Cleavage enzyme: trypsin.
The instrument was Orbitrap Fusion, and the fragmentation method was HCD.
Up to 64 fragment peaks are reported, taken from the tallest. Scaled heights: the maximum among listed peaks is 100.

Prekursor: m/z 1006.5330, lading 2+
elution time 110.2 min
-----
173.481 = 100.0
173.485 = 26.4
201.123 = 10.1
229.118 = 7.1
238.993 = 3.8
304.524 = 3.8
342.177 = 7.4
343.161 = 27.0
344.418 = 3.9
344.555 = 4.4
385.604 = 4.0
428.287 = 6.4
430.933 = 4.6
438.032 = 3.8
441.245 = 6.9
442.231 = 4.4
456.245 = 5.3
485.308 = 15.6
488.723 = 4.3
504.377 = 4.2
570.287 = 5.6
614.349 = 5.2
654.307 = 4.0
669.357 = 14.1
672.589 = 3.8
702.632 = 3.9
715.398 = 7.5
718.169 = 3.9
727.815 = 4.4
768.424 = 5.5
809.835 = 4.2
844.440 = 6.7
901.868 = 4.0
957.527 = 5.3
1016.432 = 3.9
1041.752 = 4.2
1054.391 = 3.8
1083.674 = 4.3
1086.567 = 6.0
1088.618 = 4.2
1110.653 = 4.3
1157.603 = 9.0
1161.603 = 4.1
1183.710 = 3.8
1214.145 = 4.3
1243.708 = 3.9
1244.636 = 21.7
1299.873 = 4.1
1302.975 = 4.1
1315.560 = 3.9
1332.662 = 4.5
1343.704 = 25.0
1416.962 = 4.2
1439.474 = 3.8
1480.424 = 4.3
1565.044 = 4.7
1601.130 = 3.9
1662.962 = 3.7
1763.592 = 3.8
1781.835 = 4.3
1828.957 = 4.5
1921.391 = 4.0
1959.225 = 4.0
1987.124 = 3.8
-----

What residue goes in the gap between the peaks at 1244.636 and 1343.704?
The distance between the peaks is 99.068, which fits the residue mass of valine (V), 99.068.

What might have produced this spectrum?
* DINLNVVSAEIETEGPLAK, 99%

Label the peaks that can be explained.
- 201.12: a2
- 229.12: b2
- 342.18: internal NLN
- 343.16: b3
- 428.29: y4
- 441.25: internal NLNV
- 456.25: b4
- 485.31: y5
- 570.29: b5
- 614.35: y6
- 669.36: b6
- 715.40: y7
- 768.42: b7
- 844.44: y8
- 957.53: y9
- 1086.57: y10
- 1157.60: y11
- 1244.64: y12
- 1343.70: y13